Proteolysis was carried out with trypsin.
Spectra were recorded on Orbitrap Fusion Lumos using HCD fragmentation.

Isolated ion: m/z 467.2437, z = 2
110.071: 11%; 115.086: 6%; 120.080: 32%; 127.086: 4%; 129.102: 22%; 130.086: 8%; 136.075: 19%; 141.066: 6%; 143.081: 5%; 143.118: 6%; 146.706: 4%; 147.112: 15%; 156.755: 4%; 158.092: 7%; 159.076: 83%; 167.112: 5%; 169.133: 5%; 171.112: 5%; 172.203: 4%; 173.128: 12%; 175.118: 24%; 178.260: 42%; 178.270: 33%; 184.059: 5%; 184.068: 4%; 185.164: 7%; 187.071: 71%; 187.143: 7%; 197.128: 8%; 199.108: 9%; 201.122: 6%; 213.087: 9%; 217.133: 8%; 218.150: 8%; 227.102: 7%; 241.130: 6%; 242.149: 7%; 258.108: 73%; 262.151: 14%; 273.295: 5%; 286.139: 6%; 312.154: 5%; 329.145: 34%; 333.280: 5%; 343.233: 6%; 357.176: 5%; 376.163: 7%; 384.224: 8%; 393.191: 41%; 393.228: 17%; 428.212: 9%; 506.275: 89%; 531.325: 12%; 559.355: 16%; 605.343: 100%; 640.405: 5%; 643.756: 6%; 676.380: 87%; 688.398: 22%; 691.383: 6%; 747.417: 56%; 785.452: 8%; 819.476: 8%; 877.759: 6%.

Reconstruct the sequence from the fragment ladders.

The precursor at m/z 467.2437, charge 2+, has a neutral mass of 932.473 Da.

y-ion ladder, read starting at the C-terminus, from H2O plus a proton (19.018):
y1 175.118: +156.100 = R
y2 262.151: +87.033 = S
y3 393.191: +131.040 = M
y4 506.275: +113.084 = L/I
y5 605.343: +99.068 = V
y6 676.380: +71.037 = A
y7 747.417: +71.037 = A
What remains between the final y ion and the whole peptide (MH+)? 186.06 = perhaps W, or A + D, or E + G (order unknown)

b series, read from the N-terminus, beginning at a proton (1.007):
b(n) 187.071: +186.064 = perhaps W, or A + D, or E + G (order unknown)
b(n) 258.108: +71.037 = A
b(n) 329.145: +71.037 = A
b(n) 428.212: +99.067 = V

That gives <gap 186.064>AAVLMSR; these steps do not settle the rest. Mass does not tell L from I, so L stands for either.

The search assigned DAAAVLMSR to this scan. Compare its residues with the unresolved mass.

186.064 Da is DA, whose residues add up to 186.064.
The whole peptide comes to 932.475 Da, against 932.473 measured.

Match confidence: confident, 99%
Peak identities: 115.09 AA-CO internal | 143.08 AA internal | 143.12 AV-CO internal | 158.09 y1-NH3+ | 159.08 a2+ | 171.11 AV internal | 175.12 y1+ | 187.07 b2+ | 242.15 AAV internal | 258.11 b3+ | 262.15 y2+ | 329.15 b4+ | 376.16 y3-NH3+ | 393.19 y3+ | 428.21 b5+ | 506.28 y4+ | 605.34 y5+ | 676.38 y6+ | 747.42 y7+